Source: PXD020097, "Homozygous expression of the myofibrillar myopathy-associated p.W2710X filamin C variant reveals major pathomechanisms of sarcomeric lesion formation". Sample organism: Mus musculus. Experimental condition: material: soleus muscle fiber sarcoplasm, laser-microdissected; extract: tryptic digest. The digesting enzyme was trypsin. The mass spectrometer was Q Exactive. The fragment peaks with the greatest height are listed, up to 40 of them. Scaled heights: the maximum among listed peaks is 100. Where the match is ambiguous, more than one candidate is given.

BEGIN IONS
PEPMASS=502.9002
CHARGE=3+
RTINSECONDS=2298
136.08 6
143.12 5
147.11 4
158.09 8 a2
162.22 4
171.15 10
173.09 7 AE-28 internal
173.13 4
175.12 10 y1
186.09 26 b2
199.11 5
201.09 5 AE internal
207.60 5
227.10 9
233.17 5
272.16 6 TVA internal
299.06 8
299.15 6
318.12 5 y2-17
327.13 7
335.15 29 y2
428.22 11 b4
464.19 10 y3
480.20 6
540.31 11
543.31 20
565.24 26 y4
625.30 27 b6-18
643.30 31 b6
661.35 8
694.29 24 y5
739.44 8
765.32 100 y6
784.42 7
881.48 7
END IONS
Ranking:
1. [Carbamidomethyl]-AGLENTVAETEC[Carbamidomethyl]R (prob. 75%)
Observed mass: 1505.679 Da